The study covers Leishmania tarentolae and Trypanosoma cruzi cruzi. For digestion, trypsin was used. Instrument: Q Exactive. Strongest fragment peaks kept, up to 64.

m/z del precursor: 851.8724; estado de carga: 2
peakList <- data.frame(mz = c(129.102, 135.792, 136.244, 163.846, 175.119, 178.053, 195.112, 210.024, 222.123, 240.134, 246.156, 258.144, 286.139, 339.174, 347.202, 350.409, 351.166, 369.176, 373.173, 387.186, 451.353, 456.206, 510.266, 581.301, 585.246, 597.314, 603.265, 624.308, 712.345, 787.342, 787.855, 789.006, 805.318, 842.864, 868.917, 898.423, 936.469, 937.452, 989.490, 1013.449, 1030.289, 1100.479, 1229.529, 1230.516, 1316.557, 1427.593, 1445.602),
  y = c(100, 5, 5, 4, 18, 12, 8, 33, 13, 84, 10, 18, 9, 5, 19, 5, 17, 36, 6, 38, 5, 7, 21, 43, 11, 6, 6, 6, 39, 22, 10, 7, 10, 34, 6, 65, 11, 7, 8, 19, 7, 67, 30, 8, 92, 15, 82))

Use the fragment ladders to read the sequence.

The precursor ion (m/z 851.8724, charge 2+) has a neutral mass of 1701.730 Da.

y ladder as read from the C-terminus, with water plus a proton (19.018) as the base:
y1 175.119: +156.101 = R
y2 246.156: +71.037 = A
y3 347.202: +101.046 = T
y4 510.266: +163.064 = Y
y5 581.301: +71.035 = A
y6 712.345: +131.044 = M
y7 898.423: +186.078 = W
y8 1013.449: +115.026 = D
y9 1100.479: +87.030 = S
y10 1229.529: +129.050 = E
y11 1316.557: +87.028 = S
y12 1445.602: +129.045 = E
Step from the last y ion to MH+: 257.14 = a gap that could be A + W, or E + K, or R + T

From a start of one proton (1.007), the b ions read from the N-terminal end:
b2 258.144: +257.137 = a gap that could be E + K, or R + T
b3 387.186: +129.042 = E
b5 603.265: +216.079 = a gap that could be D + T, or E + S
b7 805.318: +202.053 = a gap that could be D + S

So far the sequence reads {257.137}ESESDWMAYTAR, with masses in place of the unread parts.

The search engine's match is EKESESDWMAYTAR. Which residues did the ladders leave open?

257.137 = EK (calculated 257.138)
Total: 1701.730 Da calculated, 1701.730 Da from the precursor.

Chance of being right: 0.99
Fragment annotation:
y1	175.119
b2-H2O	240.134
y2	246.156
b2	258.144
y3	347.202
b3-H2O	369.176
b3	387.186
b4-H2O	456.206
y4	510.266
y5	581.301
b5-H2O	585.246
b5	603.265
y6	712.345
y13^2	787.342
b7	805.318
parent-H2O^2	842.864
y7	898.423
y8	1013.449
y9	1100.479
y10	1229.529
y11	1316.557
y12-H2O	1427.593
y12	1445.602